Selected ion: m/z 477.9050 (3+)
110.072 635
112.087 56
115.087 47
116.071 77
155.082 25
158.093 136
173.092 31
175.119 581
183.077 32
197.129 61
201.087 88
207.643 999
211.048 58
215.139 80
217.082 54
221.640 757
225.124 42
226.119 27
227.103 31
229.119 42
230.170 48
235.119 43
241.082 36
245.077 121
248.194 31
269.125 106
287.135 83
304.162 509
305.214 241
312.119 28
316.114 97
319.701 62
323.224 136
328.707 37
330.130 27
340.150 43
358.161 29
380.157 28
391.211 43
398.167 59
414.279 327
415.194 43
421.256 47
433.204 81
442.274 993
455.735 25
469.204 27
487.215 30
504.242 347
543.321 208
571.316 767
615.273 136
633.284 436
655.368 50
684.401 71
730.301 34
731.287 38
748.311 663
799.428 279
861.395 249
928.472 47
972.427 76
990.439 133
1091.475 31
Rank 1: [TMTpro]-HELDEAEER - firm, 99%
PTMs: a TMTpro tag on the N-terminus
Calculated monoisotopic mass: 1430.6962 Da
Precursor mass error: -2.1 ppm
Share of listed intensity explained: 80%
Bond coverage: 8 of 8
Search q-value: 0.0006
Peak labels: b1 442.274 | b2 571.316 | b1(2+) 221.640 | y6 748.311 | immonium H 110.072 | y1 175.119 | y2 304.162 | y5 633.284 | y4 504.242 | a1 414.279 | b4 799.428 | y7 861.395 | tag ion 305.214 | a2 543.321 | y5-H2O 615.273 | y1-NH3 158.093 | y8 990.439 | int(DE) 245.077 | int(DEA) 316.114 | int(EA) 201.087 | y2-NH3 287.135 | y3 433.204 | y8-H2O 972.427 | b3 684.401 | immonium R-NH3 112.087 | int(DE-CO) 217.082 | b5 928.472 | y3-H2O 415.194 | b4-H2O(2+) 391.211 | int(ELD-H2O) 340.150 | int(LD) 229.119 | y6-NH3 731.287 | y6-H2O 730.301 | int(EA-H2O) 183.077 | int(EA-CO) 173.092 | y4-NH3 487.215 | int(ELD) 358.161 | int(EAE-H2O) 312.119 | int(EAE) 330.130 | b5-H2O(2+) 455.735

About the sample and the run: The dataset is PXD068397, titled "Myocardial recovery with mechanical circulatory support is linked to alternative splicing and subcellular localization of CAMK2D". The sample derives from Homo sapiens. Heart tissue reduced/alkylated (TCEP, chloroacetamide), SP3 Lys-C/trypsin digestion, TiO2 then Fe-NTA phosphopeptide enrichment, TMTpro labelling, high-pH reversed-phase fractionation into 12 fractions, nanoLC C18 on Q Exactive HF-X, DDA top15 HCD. Digestion enzyme: trypsin. These spectra were measured on Q Exactive HF-X. Fragment peaks have been charge-reduced to 1+ wherever their charge could be determined.